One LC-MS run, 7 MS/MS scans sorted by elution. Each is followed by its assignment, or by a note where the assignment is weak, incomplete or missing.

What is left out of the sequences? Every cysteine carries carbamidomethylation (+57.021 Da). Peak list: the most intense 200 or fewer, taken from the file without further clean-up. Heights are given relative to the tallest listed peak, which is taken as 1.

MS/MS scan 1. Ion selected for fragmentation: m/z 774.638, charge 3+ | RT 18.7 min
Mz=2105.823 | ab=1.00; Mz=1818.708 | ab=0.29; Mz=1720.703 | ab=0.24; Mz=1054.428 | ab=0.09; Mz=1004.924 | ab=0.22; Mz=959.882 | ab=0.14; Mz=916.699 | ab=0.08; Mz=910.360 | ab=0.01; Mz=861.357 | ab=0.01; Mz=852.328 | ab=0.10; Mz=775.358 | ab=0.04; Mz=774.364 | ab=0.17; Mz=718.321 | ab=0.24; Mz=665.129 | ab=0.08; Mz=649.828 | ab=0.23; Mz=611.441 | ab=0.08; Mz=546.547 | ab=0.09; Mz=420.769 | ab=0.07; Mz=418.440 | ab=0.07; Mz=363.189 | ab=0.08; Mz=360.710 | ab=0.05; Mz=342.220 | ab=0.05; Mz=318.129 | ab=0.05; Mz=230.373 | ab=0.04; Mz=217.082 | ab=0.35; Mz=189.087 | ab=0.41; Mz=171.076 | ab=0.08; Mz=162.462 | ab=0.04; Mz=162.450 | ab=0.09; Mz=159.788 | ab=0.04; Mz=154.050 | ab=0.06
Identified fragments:
2105.823 y18
189.087 a2
217.082 b2
1818.708 y15
1720.703 y15-98
718.321 y6
852.328 y14^2
363.189 y3
318.129 int. EST
Call: SESTVDDSTEEKES(+79.97)PEESEK
P(correct): 80%
Next best: SESTVDDS(+79.97)TEEKESPEESEK - 5%

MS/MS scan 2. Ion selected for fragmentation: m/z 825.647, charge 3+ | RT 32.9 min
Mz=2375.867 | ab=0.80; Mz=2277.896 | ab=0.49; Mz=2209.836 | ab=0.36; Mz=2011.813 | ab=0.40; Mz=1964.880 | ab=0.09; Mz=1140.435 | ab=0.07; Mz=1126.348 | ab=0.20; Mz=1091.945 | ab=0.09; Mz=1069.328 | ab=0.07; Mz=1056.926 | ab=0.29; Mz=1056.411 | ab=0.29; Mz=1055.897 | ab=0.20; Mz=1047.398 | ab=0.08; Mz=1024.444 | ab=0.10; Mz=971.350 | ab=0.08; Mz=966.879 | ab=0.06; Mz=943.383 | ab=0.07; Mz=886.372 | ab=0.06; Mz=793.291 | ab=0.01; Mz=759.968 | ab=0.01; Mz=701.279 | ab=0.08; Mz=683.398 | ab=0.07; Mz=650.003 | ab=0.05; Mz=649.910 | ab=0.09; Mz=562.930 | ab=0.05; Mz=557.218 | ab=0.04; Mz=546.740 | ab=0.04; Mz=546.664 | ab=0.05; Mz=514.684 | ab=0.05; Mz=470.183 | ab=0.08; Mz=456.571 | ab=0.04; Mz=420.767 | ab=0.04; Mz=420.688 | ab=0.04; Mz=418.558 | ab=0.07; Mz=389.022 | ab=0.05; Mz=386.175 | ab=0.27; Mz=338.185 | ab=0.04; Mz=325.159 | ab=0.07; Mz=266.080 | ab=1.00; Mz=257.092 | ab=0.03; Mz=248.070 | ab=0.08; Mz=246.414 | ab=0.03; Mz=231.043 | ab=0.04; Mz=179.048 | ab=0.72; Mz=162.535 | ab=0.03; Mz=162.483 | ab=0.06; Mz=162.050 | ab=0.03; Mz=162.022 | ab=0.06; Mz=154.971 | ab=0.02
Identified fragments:
266.080 y2
179.048 y1
2209.836 b20
1055.897 b19^2
1126.348 b10
248.070 y2-18
971.350 b9-98
470.183 b4
1140.435 b21-17^2
1069.328 b9
514.684 b10-98^2
557.218 b5
Call: ACTHSDS(+79.97)TEGVGQVSHTM(+15.99)EVSC
P(correct): 65%
Next best: ACTHSDST(+79.97)EGVGQVSHTM(+15.99)EVSC - 15%; ACTHS(+79.97)DSTEGVGQVSHTM(+15.99)EVSC - 5%

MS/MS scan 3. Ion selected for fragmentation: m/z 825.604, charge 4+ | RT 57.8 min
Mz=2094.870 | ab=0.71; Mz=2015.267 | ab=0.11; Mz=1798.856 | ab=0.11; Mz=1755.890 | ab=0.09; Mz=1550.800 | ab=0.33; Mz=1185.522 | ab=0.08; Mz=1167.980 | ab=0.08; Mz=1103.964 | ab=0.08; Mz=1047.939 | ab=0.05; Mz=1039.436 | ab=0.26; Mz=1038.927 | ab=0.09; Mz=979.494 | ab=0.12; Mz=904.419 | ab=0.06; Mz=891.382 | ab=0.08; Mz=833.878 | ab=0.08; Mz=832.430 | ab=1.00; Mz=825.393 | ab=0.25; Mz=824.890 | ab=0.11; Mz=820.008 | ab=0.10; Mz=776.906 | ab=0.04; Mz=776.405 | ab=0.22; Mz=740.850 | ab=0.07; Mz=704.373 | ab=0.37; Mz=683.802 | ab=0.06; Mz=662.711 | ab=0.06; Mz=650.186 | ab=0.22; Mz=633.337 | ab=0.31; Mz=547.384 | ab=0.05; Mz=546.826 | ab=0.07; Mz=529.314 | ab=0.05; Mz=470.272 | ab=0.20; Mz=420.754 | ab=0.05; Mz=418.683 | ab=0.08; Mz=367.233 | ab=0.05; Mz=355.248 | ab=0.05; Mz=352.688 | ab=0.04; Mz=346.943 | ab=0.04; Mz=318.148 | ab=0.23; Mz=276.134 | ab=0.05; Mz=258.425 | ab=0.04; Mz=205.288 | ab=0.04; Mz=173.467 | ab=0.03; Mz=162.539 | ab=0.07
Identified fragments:
832.430 b7
2094.870 y18-98
704.373 b6
633.337 b5
470.272 b4
979.494 b8
891.382 y15^2
1185.522 y20-98^2
833.878 y14^2
740.850 y12^2
276.134 int. QF
355.248 b3
1047.939 y18-98^2
529.314 y4
352.688 b6^2
Call: RVVDYAQFQES(+79.97)DDADEEYAKESDRPEK
P(correct): 90%

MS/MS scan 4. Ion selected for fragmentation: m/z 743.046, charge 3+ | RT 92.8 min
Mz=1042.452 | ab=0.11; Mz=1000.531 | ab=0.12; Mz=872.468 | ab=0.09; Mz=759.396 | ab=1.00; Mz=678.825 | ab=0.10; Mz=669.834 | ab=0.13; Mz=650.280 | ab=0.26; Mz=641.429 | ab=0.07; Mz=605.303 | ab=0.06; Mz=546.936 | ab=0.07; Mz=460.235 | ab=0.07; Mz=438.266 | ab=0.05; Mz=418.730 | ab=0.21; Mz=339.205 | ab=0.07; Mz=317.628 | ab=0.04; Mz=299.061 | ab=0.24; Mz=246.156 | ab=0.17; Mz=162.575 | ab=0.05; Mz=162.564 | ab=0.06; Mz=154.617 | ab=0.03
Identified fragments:
759.396 y7
246.156 y2
1000.531 y9
872.468 y8
460.235 b8-98^2
339.205 int. PLQ
605.303 b10-18^2
Call: ELSNRHS(+79.97)LPLQLPSTLDAR
P(correct): 45%
Next best: ELS(+79.97)NRHSLPLQLPSTLDAR - 45%

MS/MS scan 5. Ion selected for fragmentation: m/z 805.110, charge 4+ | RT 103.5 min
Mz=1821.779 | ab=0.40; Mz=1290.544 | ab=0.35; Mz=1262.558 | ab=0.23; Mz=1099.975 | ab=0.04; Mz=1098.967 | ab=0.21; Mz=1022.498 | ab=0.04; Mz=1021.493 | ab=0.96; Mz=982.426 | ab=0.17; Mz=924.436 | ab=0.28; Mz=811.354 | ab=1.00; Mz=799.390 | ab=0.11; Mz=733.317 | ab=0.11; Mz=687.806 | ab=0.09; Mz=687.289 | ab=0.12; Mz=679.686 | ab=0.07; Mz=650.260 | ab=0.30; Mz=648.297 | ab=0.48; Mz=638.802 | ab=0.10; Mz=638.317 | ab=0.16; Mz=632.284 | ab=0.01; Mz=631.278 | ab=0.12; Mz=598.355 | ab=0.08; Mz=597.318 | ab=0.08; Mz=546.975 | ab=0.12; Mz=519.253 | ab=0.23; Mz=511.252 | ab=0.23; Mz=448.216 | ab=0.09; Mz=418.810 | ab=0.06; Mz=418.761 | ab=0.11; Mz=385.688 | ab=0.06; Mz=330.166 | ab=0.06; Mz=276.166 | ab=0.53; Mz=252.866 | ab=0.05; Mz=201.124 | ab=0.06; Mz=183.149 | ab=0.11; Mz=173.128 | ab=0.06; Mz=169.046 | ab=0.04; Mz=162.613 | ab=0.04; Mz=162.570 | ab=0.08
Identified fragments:
811.354 y7
1021.493 y9
276.166 y2
648.297 y6
1821.779 b16
1290.544 b11
924.436 y8
1262.558 a11
519.253 y5
511.252 y9^2
1098.967 b19^2
982.426 b9-98
687.289 b12-18^2
631.278 y6-17
733.317 y25^4
448.216 y4
201.124 b2
330.166 int. TVE
173.128 a2
1022.498 y9+i
632.284 y6-17+i
Call: SLSHTHSYS(+79.97)PITVESDFNNPLYEAGDTR
P(correct): 45%
Next best: SLSHTHS(+79.97)YSPITVESDFNNPLYEAGDTR - 15%; SLS(+79.97)HTHSYSPITVESDFNNPLYEAGDTR - 15%; SLSHT(+79.97)HSYSPITVESDFNNPLYEAGDTR - 5%

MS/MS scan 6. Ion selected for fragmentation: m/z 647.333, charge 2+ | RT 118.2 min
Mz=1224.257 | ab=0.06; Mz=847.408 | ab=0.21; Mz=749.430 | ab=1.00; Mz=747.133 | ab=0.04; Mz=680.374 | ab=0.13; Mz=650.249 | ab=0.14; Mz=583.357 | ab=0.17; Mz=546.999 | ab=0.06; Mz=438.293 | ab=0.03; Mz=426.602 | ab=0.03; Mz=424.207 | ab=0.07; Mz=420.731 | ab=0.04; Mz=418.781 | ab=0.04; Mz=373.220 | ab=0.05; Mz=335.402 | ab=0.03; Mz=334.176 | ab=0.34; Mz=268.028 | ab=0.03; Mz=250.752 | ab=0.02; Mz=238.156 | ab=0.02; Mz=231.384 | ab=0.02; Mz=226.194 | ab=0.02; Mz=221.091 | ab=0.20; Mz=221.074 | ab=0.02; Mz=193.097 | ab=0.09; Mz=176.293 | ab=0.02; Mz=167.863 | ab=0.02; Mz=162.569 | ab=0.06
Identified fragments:
749.430 y7-98
334.176 b3
847.408 y7
221.091 b2
583.357 y5
193.097 a2
424.207 y7^2
373.220 y3
Call: GYLIPS(+79.97)PLPTR
P(correct): 99%

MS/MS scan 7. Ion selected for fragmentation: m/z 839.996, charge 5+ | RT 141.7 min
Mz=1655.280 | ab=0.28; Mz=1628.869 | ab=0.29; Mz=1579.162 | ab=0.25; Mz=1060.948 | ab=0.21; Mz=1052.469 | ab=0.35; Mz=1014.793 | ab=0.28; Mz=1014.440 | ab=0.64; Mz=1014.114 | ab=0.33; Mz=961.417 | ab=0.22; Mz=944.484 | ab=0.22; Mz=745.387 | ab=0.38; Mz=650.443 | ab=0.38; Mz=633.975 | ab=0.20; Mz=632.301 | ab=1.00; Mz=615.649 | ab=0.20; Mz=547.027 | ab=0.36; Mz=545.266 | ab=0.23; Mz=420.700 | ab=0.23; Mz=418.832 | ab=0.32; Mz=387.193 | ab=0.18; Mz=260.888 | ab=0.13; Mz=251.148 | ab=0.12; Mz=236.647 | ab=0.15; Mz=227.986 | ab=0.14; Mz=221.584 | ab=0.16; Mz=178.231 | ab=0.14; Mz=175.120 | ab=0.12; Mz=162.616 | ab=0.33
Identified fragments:
632.301 y6
1014.440 b28^3+i
745.387 y7
1014.114 b28^3
545.266 y5
944.484 y9
1060.948 b20^2
387.193 b4
175.120 y1
Call: AVSEQHSEATGGDS(+79.97)PKDESKPPYSYAQLIVQAISSAPDR
P(correct): 30%
Next best: AVS(+79.97)EQHSEATGGDSPKDESKPPYSYAQLIVQAISSAPDR - 5%; AVSEQHS(+79.97)EATGGDSPKDESKPPYSYAQLIVQAISSAPDR - 5%; AVSEQHSEATGGDSPKDES(+79.97)KPPYSYAQLIVQAISSAPDR - 5%

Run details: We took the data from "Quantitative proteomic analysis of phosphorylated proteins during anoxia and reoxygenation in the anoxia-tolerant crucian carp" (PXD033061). Origin (species): Carassius carassius. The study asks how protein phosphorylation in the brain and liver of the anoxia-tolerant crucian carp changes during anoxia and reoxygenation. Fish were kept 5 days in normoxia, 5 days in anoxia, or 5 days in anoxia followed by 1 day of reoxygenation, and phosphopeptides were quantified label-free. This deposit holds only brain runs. Brain tissue lysed, acetone-precipitated, reduced, alkylated and trypsin-digested; phosphopeptides enriched on TiO2; nano-LC C18 50 cm, 180 min gradient; Q Exactive data-dependent top-10 HCD, label-free quantitation. Sample conditions: material: brain; extract: phosphopeptides (TiO2 enrichment). The protease used was trypsin. MS used: Q Exactive.